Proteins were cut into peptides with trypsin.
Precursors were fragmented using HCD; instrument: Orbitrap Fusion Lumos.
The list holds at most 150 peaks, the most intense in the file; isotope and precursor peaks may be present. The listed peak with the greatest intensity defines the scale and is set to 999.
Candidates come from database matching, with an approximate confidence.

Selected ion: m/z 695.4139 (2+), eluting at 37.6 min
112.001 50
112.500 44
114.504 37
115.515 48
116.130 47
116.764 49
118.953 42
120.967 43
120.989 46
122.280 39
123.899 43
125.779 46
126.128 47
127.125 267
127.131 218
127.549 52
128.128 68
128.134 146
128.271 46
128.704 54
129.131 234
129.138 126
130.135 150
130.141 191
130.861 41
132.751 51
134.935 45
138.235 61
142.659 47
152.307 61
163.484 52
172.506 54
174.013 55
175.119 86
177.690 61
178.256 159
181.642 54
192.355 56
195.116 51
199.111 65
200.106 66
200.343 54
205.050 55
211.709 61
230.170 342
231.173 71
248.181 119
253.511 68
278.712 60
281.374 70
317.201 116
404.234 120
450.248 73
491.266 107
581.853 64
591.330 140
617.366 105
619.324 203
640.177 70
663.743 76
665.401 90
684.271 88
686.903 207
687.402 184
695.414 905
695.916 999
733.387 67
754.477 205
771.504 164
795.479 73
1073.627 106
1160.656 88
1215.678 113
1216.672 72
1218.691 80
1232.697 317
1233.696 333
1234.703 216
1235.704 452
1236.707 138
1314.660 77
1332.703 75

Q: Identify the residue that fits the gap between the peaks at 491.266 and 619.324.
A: The difference is 128.058, which corresponds to glutamine (Q), residue mass 128.059.

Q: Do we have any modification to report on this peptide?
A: Yes, record a TMT 6/10/11-plex tag on the N-terminus and a TMT 6/10/11-plex tag on K8.

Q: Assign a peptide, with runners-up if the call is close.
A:
  (+229.16)-SSSQPAAK(+229.16)R - 99%

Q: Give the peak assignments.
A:
126.128  reporter ion
127.125  reporter ion
127.131  reporter ion
128.128  reporter ion
128.134  reporter ion
129.131  reporter ion
129.138  reporter ion
130.135  reporter ion
130.141  reporter ion
175.119  y1
230.170  whole tag
231.173  whole tag M+1
317.201  b1
404.234  b2
491.266  b3
591.330  a4
619.324  b4
686.903  parent-NH3++
687.402  parent-NH3++ M+1
695.414  parent++
695.916  parent++ M+1
754.477  y5-NH3
771.504  y5
1073.627  y8

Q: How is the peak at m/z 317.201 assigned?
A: m/z 317.201: b1, the first residue (S), charge 1+.